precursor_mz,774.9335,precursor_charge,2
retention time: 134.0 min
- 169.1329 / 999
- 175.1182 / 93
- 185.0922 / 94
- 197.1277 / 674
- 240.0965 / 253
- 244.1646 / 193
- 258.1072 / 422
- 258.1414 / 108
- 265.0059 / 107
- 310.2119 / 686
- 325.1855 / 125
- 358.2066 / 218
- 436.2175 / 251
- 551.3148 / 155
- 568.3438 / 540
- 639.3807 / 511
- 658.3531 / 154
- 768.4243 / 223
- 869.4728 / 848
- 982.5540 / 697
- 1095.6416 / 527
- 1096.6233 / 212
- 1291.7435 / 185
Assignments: 244.1646 (y2), 358.2066 (y3), 568.3438 (y5), 639.3807 (y6), 768.4243 (y7), 869.4728 (y8), 982.5540 (y9), 1095.6416 (y10), 1291.7435 (y12), 258.1072 (b2), 551.3148 (y5-NH3), 240.0965 (b2-H2O), 436.2175 (b4-H2O), 169.1329 (int PV-CO), 197.1277 (int PV), 310.2119 (int PVL), 325.1855 (int QPV)
Possible sequences:
  EQPVLLTEAPLNPK | 99%
Mods: none
Precursor error: -2.2 ppm
Neutral mass: 1547.852 Da

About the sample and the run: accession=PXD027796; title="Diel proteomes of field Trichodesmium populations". Experimental condition: organism: Trichodesmium; material: colonies of mixed morphology; setting: open ocean surface, subtropical Atlantic; extract: SDS protein extract, tryptic digest. The protease used was trypsin. The instrument used was Q Exactive HF.